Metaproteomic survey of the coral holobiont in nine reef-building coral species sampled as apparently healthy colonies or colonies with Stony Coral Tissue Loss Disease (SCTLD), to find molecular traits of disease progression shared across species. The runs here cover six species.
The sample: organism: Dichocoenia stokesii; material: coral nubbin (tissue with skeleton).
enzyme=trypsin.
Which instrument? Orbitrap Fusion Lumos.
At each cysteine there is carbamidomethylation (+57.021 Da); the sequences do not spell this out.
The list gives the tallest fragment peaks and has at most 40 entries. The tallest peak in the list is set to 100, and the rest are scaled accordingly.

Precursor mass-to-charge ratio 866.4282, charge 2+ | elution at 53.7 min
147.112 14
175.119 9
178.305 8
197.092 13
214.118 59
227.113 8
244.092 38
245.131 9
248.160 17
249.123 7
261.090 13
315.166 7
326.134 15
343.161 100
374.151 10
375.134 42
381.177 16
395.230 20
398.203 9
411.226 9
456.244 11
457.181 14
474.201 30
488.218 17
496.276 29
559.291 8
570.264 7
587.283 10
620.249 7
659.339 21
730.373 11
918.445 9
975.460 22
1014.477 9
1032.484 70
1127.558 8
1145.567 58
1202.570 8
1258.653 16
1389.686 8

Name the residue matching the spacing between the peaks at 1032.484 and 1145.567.
Observed difference: 113.083. Matching residue: leucine or isoleucine (L/I). Residue mass: 113.084.

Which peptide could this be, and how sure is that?
VNEMIIGGGMAYTFTK
Probability: 0.99

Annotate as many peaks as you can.
y1 = 147.112, b2-NH3 = 197.092, b2 = 214.118, NE internal = 244.092, MI internal = 245.131, y2 = 248.160, TF internal = 249.123, EM internal = 261.090, a3 = 315.166, b3-NH3 = 326.134, b3 = 343.161, NEM internal = 375.134, y3 = 395.230, b4-NH3 = 457.181, b4 = 474.201, NEMI internal = 488.218, y4 = 496.276, a5 = 559.291, b5-NH3 = 570.264, b5 = 587.283, y5 = 659.339, y6 = 730.373, y8 = 918.445, y9 = 975.460, y10-H2O = 1014.477, y10 = 1032.484, y11-H2O = 1127.558, y11 = 1145.567, y12 = 1258.653, y13 = 1389.686

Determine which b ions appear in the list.
b2, b3, b4 and b5.

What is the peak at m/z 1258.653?
The ion at m/z 1258.653 is y12, corresponding to the last 12 residues (IIGGGMAYTFTK), charge 1+.

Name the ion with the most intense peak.
The m/z 343.161 peak is b3, meaning the first 3 residues (VNE), charge 1+.

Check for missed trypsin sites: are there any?
No.